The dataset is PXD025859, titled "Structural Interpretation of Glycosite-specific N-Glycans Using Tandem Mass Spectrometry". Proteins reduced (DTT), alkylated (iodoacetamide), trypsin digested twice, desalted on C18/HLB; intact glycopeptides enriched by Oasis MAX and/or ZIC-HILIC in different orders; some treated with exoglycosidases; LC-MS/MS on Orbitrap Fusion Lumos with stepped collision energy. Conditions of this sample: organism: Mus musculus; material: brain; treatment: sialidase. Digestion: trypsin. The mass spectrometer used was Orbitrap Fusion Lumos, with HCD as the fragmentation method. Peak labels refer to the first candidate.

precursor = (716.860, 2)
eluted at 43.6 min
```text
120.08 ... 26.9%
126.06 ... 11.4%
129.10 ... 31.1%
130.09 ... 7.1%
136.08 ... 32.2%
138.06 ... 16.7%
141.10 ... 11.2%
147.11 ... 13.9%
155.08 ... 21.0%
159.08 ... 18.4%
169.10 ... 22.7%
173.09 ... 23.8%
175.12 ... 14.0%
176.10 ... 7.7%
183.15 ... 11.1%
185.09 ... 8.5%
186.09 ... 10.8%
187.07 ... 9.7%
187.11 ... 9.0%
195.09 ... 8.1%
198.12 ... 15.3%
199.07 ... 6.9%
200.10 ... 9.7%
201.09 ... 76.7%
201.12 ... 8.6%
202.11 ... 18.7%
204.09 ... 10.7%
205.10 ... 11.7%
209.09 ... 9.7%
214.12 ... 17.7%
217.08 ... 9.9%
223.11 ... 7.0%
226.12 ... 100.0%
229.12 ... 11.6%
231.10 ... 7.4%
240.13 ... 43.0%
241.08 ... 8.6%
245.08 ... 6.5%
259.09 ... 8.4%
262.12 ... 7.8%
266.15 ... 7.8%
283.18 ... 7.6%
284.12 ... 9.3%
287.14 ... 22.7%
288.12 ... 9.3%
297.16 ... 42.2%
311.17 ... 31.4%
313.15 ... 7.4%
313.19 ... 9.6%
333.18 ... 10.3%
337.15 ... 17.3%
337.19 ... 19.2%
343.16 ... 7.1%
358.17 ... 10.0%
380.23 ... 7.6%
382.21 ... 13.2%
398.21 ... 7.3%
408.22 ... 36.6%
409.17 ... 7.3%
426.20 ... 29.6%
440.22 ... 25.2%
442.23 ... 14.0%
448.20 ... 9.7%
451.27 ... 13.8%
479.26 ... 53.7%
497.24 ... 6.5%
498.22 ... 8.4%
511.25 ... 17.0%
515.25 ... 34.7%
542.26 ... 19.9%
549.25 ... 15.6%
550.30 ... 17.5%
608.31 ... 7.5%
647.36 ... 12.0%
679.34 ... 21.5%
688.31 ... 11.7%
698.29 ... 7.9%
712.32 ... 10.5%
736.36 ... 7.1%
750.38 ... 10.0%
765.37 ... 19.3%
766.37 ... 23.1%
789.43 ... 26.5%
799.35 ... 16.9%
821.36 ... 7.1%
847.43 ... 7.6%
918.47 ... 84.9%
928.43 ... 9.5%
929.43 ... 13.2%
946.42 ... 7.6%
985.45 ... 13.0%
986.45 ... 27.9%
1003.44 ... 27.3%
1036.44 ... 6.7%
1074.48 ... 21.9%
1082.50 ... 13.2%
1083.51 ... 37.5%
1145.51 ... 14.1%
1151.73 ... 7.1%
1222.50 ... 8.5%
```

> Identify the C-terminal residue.
A, that is, alanine.

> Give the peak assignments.
| m/z | ion |
|---|---|
| 918.47 | b_11 |
| 201.09 | y_2-18 |
| 479.26 | b_6 |
| 240.13 | b_3 |
| 297.16 | int. PQA |
| 408.22 | b_5 |
| 515.25 | y_5 |
| 311.17 | int. APAA |
| 426.20 | int. AEPQ |
| 789.43 | b_10 |
| 440.22 | int. PAAAE |
| 169.10 | b_2 |
| 337.19 | b_4 |
| 214.12 | int. AAA |
| 451.27 | a_6 |
| 647.36 | b_8 |
| 141.10 | a_2 |
| 498.22 | y_5-17 |
| 266.15 | int. PAP |
| 380.23 | a_5 |
| 343.16 | int. AAAE |
| 497.24 | y_5-18 |

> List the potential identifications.
APAPAAPAAAEPQAEA (confidence 0.99)

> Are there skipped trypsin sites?
Missed sites: 0.

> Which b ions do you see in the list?
b2, b3, b4, b5, b6, b8, b10 and b11.